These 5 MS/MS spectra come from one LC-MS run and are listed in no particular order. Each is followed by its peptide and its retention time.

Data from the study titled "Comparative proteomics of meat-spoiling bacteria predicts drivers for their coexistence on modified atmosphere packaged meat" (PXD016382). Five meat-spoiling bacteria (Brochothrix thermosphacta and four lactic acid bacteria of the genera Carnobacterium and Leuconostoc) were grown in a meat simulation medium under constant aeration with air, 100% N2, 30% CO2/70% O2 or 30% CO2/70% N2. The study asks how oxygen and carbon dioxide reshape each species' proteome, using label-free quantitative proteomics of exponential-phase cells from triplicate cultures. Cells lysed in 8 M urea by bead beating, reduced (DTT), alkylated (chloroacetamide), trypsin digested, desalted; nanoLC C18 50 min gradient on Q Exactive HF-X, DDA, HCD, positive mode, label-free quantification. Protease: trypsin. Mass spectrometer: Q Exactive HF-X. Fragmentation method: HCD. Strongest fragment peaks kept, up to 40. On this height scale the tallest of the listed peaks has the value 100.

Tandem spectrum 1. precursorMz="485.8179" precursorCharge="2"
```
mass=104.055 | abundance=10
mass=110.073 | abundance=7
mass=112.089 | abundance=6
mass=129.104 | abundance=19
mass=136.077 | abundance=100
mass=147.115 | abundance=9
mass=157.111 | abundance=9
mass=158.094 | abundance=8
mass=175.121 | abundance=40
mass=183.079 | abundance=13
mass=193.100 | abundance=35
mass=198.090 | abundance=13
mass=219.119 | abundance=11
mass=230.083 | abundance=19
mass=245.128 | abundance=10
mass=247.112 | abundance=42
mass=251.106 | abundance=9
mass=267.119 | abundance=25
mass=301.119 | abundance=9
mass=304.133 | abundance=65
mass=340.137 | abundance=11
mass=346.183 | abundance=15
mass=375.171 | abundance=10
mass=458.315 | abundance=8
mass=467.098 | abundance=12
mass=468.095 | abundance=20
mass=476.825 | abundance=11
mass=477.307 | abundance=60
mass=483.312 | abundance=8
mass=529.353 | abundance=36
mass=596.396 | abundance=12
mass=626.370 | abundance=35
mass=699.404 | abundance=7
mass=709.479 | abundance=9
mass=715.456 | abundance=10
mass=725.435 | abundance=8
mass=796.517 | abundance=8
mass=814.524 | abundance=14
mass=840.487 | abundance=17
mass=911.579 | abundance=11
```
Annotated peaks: 175.121 -> y1 +R | 715.456 -> y6 | 814.524 -> y7 +V | 483.312 -> b4 | 596.396 -> b5 +I | 709.479 -> b6 +L | 796.517 -> b7 +S | 157.111 -> y1-H2O | 158.094 -> y1-NH3 | 245.128 -> y2-NH3 | 477.307 -> p-NH3²⁺ | 112.089 -> immonium R-NH3
Best hit: RVVQILSR
ID confidence: 99%
RT (min): 33.8

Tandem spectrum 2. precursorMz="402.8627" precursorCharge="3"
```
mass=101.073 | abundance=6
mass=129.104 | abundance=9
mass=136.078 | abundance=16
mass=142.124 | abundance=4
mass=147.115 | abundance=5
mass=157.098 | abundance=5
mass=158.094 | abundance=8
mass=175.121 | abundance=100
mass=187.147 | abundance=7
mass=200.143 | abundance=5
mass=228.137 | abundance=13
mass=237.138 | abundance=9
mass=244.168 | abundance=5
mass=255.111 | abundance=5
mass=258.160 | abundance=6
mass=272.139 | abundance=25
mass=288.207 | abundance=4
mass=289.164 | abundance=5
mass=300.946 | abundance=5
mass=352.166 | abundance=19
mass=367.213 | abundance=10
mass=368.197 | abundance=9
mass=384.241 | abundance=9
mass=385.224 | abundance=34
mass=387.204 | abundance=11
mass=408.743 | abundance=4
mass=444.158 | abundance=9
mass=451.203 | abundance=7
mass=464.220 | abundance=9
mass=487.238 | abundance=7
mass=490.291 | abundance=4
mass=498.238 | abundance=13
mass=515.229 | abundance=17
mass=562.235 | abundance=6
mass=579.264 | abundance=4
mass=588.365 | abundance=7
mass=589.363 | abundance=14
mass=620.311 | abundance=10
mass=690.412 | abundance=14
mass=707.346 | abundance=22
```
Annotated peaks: 175.121 -> y1 +R | 451.203 -> y3 +EM[Oxidation] | 579.264 -> y4 +Q | 237.138 -> b2 +VH | 352.166 -> b3 +D | 515.229 -> b4 +Y | 158.094 -> y1-NH3 | 258.160 -> y2-CH4SO | 387.204 -> y3-CH4SO | 562.235 -> y4-NH3 | 487.238 -> a4 | 101.073 -> immonium Q | 136.078 -> immonium Y
Best hit: VHDYLQEM[Oxidation]R
ID confidence: 99%
RT (min): 30.1

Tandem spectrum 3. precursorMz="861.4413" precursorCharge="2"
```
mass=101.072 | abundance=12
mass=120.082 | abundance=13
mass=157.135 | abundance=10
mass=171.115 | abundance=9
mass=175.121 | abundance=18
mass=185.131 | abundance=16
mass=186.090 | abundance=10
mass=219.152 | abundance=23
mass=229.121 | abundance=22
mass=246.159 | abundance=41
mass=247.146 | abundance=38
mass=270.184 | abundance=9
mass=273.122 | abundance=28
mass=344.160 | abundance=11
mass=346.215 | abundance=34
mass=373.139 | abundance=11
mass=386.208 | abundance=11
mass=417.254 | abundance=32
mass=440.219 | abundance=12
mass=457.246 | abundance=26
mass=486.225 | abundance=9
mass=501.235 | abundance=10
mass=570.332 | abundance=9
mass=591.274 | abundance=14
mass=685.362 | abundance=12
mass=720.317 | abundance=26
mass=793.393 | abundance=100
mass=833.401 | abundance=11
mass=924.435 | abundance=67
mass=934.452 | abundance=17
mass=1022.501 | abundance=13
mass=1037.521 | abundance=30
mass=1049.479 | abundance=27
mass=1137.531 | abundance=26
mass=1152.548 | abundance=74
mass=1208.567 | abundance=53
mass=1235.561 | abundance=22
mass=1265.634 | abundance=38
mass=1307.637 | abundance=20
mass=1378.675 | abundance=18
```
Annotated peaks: 175.121 -> y1 +R | 246.159 -> y2 +A | 793.393 -> y7 | 924.435 -> y8 +M | 1037.521 -> y9 +I | 1152.548 -> y10 +D | 1265.634 -> y11 +I | 185.131 -> b2 +LA | 457.246 -> b5 +SGQ | 570.332 -> b6 +I | 685.362 -> b7 +D | 344.160 -> y3-NH3 | 440.219 -> b5-NH3 | 157.135 -> a2 | 186.090 -> GQ internal | 273.122 -> SGQ internal | 386.208 -> SGQI internal | 101.072 -> immonium Q
Best hit: LASGQIDIMPTYADAR
ID confidence: 99%
Further peaks fit a co-eluting peptide: LDAGEWDTIENGMNR (2+, m/z 860.89): 229.121 -> b2 | 486.225 -> b5 | 591.274 -> y5 | 720.317 -> y6 | 833.401 -> y7 | 934.452 -> y8 | 1049.479 -> y9 | 1235.561 -> y10
RT (min): 50.5

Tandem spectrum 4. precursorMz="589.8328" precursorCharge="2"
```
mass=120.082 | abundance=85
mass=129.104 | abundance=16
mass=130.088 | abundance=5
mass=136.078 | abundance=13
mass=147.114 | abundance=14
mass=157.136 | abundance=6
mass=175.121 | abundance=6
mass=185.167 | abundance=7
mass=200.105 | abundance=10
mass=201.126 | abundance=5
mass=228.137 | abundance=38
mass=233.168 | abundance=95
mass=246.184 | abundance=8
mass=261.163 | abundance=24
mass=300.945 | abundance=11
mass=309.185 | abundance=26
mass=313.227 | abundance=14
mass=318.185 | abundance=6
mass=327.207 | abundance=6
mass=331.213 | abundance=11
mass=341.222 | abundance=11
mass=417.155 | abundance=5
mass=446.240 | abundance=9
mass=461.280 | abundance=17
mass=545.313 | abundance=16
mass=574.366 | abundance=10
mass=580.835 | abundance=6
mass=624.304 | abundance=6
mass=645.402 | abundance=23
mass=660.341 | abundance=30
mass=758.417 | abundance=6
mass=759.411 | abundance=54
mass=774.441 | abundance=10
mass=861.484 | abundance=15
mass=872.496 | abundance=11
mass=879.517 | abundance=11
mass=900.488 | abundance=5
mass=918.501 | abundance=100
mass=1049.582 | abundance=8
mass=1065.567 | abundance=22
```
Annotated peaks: 147.114 -> y1 +K | 246.184 -> y2 +V | 461.280 -> y4 +SQ | 574.366 -> y5 +L | 645.402 -> y6 +A | 774.441 -> y7 +E | 861.484 -> y8 +S | 918.501 -> y9 +G | 1065.567 -> y10 +F | 261.163 -> b2 +LF | 318.185 -> b3 +G | 129.104 -> y1-H2O | 130.088 -> y1-NH3 | 900.488 -> y9-H2O | 233.168 -> a2 | 201.126 -> LS internal | 228.137 -> QV internal | 120.082 -> immonium F
Best hit: LFGSEALSQVK
ID confidence: 99%
RT (min): 46.8

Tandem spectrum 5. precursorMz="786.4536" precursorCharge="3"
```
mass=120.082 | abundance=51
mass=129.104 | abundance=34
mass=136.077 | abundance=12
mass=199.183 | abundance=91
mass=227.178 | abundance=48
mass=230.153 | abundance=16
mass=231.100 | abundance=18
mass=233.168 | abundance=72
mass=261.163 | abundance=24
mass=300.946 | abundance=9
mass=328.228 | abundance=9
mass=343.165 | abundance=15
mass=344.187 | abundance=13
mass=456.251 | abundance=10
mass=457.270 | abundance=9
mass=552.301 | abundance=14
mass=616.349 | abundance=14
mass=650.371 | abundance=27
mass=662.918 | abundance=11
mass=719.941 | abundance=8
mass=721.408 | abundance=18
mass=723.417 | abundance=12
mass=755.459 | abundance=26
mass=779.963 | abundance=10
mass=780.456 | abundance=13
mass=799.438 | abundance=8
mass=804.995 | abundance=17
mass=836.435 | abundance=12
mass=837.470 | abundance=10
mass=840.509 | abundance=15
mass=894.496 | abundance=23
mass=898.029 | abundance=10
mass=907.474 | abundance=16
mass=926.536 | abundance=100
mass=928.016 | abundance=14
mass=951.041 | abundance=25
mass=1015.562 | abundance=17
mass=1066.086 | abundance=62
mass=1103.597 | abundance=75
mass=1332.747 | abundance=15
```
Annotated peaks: 650.371 -> y5 | 721.408 -> y6 +A | 836.435 -> y7 +D | 907.474 -> y8 +A | 1103.597 -> y10 +PV | 552.301 -> y10²⁺ | 616.349 -> y11²⁺ +K | 1332.747 -> y12 +T | 723.417 -> y13²⁺ +I | 779.963 -> y14²⁺ +I | 837.470 -> y15²⁺ +D | 894.496 -> y16²⁺ +N | 951.041 -> y17²⁺ +L | 1015.562 -> y18²⁺ +E | 1066.086 -> y19²⁺ +T | 227.178 -> b2 +LL | 328.228 -> b3 +T | 457.270 -> b4 +E | 199.183 -> a2 | 230.153 -> TK internal | 231.100 -> TE internal | 343.165 -> LND internal | 344.187 -> LTE internal | 456.251 -> LNDI internal | 136.077 -> immonium Y
Best hit: LLTELNDIITKPVADAYAQLR
ID confidence: 99%
RT (min): 61.0